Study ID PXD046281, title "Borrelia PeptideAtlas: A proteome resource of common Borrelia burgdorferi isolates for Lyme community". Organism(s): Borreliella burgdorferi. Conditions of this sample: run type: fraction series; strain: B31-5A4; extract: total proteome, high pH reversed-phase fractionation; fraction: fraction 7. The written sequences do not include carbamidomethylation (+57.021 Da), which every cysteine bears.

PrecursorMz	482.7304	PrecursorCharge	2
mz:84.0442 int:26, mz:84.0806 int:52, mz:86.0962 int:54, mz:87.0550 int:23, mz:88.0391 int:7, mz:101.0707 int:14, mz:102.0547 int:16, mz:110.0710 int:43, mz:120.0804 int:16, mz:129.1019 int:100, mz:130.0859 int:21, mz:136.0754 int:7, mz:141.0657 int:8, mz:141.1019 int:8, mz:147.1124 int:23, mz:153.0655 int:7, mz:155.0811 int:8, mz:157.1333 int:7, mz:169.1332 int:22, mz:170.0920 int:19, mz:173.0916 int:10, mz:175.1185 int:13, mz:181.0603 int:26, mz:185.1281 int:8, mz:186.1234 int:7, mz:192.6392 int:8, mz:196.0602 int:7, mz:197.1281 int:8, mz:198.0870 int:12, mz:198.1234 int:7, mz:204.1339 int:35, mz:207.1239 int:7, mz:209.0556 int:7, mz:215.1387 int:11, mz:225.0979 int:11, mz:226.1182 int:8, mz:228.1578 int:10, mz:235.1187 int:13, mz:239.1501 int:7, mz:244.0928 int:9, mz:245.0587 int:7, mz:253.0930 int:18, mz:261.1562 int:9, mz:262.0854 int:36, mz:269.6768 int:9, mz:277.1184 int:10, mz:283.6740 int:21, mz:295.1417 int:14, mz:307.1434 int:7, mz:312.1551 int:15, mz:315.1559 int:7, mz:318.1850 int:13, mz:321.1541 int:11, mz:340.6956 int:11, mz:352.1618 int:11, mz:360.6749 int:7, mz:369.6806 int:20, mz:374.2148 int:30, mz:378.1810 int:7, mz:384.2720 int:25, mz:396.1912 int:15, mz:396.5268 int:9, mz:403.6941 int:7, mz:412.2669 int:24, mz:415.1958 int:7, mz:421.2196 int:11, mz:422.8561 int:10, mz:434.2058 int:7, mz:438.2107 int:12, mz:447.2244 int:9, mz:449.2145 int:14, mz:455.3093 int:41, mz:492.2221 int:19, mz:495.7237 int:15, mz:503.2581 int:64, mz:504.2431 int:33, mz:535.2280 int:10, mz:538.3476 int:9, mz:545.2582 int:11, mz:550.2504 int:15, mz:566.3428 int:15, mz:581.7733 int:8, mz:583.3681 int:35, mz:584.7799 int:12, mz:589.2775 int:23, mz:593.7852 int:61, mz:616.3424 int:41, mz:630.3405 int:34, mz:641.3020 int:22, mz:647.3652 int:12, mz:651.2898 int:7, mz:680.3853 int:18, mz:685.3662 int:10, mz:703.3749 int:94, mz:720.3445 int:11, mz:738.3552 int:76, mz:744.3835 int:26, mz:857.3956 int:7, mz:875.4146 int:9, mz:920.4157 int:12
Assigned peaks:
* 175.1185 = y1+
* 374.2148 = y3+
* 503.2581 = y4+
* 616.3424 = y5+
* 703.3749 = y6+
* 262.0854 = b2+
* 685.3662 = y6-H2O+
* 198.0870 = b2-CH4SO+
* 245.0587 = b2-NH3+
* 87.0550 = a1+
* 84.0442 = immonium E-H2O
* 86.0962 = immonium L/I
* 101.0707 = immonium Q
* 102.0547 = immonium E
Peptide call: NM(ox)SIEAQR - almost certain, 99%
PTMs: oxidation on M2 | Theoretical neutral mass: 963.4444 Da | Error: +1.9 ppm | Intensity explained: 24% | Backbone bonds with an ion: 5 of 7 | Precursor neutral mass: 963.446 Da | Order taken from the database: N1-M2, A6-Q7